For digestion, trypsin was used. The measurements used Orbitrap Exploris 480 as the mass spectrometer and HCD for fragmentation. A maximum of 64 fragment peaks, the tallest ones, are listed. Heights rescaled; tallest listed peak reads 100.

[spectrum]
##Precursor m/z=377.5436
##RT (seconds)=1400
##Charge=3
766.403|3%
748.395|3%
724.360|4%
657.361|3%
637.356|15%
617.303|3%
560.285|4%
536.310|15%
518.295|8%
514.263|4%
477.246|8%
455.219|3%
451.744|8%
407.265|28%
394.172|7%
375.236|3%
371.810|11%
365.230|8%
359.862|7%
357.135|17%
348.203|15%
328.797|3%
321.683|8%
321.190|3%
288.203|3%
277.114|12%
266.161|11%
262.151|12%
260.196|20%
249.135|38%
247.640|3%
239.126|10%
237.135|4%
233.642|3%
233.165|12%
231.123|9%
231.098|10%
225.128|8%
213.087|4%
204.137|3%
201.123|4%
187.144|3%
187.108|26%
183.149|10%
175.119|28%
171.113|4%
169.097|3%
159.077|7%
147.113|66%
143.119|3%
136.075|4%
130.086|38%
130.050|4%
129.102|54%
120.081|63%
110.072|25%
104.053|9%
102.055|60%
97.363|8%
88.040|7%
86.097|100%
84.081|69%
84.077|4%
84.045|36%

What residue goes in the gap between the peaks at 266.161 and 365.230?
Gap of 99.069 observed, consistent with residue mass 99.068 for valine (V).

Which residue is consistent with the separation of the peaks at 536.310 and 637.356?
The separation is 101.046, consistent with threonine (T) at residue mass 101.048.

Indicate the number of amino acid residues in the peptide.
The peptide has 9 residues.

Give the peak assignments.
* 147.113 = y1
* 260.196 = y2
* 407.265 = y3
* 204.137 = y3(2+)
* 536.310 = y4
* 637.356 = y5
* 766.403 = y6
* 266.161 = b2
* 365.230 = b3
* 247.640 = b4(2+)
* 724.360 = b6
* 129.102 = y1-H2O
* 130.086 = y1-NH3
* 518.295 = y4-H2O
* 748.395 = y6-H2O
* 249.135 = b2-NH3
* 348.203 = b3-NH3
* 477.246 = b4-NH3
* 239.126 = b4-NH3(2+)
* 213.087 = internal-ET-H2O
* 231.098 = internal-ET
* 237.135 = internal-HV
* 84.045 = E-H2O immonium
* 84.081 = K-NH3 immonium
* 86.097 = L/I immonium
* 102.055 = E immonium
* 110.072 = H immonium
* 120.081 = F immonium

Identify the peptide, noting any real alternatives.
KHVETEFLK 0.99

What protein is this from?
Restriction endonuclease (Pden_3839, A1B8R1), residues 49 to 57.

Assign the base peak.
For m/z 86.097, the assignment is L/I immonium: the immonium ion of leucine or isoleucine.